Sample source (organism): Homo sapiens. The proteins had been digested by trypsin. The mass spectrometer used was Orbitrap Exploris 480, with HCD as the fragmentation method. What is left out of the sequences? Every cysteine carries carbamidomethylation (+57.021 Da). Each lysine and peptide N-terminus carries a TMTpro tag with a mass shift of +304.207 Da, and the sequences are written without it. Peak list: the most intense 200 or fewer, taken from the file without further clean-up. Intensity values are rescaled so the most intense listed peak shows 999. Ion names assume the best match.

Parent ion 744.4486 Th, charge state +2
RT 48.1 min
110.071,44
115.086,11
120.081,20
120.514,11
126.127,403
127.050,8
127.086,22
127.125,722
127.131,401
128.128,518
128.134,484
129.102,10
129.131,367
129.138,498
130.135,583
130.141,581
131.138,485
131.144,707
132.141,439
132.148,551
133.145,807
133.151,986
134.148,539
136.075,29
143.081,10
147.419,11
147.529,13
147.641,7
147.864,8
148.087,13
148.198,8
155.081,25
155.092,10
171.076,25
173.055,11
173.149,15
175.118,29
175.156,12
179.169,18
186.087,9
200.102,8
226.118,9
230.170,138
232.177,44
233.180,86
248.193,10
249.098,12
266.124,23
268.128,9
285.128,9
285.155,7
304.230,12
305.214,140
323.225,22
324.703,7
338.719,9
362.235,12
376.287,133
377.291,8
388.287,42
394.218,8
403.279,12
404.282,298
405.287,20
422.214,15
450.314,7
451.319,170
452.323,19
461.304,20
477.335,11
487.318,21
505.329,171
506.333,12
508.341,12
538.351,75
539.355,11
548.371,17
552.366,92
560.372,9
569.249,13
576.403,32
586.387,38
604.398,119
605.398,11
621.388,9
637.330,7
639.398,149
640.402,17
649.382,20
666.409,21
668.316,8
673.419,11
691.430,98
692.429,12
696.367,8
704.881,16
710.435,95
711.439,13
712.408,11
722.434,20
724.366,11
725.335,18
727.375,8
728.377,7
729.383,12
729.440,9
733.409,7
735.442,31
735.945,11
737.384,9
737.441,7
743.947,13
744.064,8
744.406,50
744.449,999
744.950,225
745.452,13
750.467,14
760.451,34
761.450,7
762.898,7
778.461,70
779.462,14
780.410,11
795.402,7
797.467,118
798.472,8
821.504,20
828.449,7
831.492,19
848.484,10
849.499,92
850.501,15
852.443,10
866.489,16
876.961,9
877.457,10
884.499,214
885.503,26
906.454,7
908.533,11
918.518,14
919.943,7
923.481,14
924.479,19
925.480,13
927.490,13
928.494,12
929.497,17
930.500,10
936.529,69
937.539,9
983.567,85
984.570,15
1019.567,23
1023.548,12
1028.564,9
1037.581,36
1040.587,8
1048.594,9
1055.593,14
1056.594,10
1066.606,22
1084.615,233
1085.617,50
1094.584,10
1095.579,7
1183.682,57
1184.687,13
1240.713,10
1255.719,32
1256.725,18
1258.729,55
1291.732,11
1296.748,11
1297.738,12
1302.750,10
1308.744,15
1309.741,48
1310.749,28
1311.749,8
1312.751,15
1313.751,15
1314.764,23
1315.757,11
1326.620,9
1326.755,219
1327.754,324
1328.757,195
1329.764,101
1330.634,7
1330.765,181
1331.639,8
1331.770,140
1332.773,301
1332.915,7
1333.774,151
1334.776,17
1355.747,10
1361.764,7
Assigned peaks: y1+ +K (451.319); y2+ +T (552.366); y3+ +S (639.398); y4+ +A (710.435); y5+ +S (797.467); y6+ +S (884.499); y7+ +V (983.567); y8+ +T (1084.615); b1+ +V (404.282); b2+ +T (505.329); b3+ +V (604.398); b4+ +S (691.430); b5+ +S (778.461); b6+ +A (849.499); b7+ +S (936.529); b8+ +T (1037.581); y3-H2O+ (621.388); y4-H2O+ (692.429); y6-H2O+ (866.489); y8-H2O+ (1066.606); b2-H2O+ (487.318); b3-H2O+ (586.387); b4-H2O+ (673.419); b5-H2O+ (760.451); b6-H2O+ (831.492); b7-H2O+ (918.518); b8-H2O+ (1019.567); a1+ (376.287); a2+ (477.335); a3+ (576.403); a5+ (750.467); a6+ (821.504); a7+ (908.533); precursor-H2O++ (735.442); precursor++ (744.449); tag ion (305.214); reporter (126.127); reporter (127.125); reporter (127.131); reporter (128.128); reporter (128.134); reporter (129.131); reporter (129.138); reporter (130.135); reporter (130.141); reporter (131.138); reporter (131.144); reporter (132.141); reporter (132.148); reporter (133.145); reporter (133.151); reporter (134.148); a1+ isotope (377.291); b1+ isotope (405.287); y1+ isotope (452.323); b2+ isotope (506.333); b3+ isotope (605.398); y3+ isotope (640.402); y4+ isotope (711.439); precursor-H2O++ isotope (735.945); precursor++ isotope (744.950); precursor++ 2nd isotope (745.452); b5-H2O+ isotope (761.450); b5+ isotope (779.462); y5+ isotope (798.472); b6+ isotope (850.501); y6+ isotope (885.503); b7+ isotope (937.539); y7+ isotope (984.570); y8+ isotope (1085.617)
Proposed sequence: VTVSSASTK (secure)
Modifications: only the fixed ones
Share of listed intensity explained: 78%
Bonds covered: 8 of 8
Source protein: Immunoglobulin gamma-1 heavy chain (P0DOX5)
Protein's organism: Homo sapiens
Measured neutral mass: 1486.883 Da